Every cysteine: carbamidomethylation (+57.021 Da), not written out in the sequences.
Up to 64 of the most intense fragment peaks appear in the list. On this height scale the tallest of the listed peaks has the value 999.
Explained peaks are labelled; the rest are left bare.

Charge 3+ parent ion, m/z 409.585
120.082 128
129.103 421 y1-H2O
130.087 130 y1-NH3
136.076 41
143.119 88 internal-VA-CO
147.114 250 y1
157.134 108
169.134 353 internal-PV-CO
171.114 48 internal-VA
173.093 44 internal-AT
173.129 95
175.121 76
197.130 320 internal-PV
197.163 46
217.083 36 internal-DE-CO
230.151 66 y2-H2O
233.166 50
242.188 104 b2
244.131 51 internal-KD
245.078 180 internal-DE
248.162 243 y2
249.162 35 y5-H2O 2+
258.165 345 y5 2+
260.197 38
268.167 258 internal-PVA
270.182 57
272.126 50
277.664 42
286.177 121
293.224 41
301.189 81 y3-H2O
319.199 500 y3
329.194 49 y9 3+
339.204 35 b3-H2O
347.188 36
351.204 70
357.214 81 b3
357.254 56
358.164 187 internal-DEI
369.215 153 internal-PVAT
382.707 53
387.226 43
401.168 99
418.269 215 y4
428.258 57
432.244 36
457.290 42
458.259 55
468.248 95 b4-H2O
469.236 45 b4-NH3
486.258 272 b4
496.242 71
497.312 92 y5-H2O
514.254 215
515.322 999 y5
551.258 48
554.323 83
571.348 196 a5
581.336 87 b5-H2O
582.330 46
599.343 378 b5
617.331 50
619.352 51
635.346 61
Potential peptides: {"LKDEIIPVATK": "secure, 99%"}
Monoisotopic mass: 1225.7282 Da
Backbone bonds with an ion: 9 of 10
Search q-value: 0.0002
Precursor neutral mass: 1225.733 Da

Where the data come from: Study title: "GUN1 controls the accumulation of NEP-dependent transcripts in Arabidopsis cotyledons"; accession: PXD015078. The sample is from Arabidopsis thaliana. Sample details: strain: Col-0; genotype: wild type; material: seedlings (cotyledons); treatment: lincomycin; time: 6 days after sowing; extract: soluble protein fraction. Proteolysis was carried out with trypsin. The peptides were measured on Q Exactive.